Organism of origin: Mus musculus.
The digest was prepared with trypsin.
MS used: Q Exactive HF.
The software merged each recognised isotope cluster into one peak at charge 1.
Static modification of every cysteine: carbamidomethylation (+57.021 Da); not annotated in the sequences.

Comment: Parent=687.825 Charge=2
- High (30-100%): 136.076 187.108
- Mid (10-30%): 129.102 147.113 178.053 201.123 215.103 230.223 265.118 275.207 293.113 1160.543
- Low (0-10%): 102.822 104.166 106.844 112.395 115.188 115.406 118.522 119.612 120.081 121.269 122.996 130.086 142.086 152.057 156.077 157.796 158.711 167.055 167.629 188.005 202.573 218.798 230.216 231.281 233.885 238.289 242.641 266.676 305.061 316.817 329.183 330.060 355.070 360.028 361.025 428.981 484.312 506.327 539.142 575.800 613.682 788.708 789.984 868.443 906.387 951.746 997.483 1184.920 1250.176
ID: DVYEEDSYVKK - 99%
Chemical formula: C61H91N13O23 | Calculated monoisotopic mass: 1373.6351 Da | Intensity explained: 49% | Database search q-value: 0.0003 | Protein match: Proto-oncogene tyrosine-protein kinase receptor Ret (Ret, P35546) | Neutral mass: 1373.635 Da | Residues the ladder does not order: D1-V2, E5-V9
Peak labels:
129.102,y(1)-H2O
130.086,y(1)-NH3
136.076,Imm-Y
147.113,y(1)
187.108,a(2)
215.103,b(2)
265.118,internal-YE-CO
275.207,y(2)
293.113,internal-YE
868.443,y(7)
997.483,y(8)
1160.543,y(9)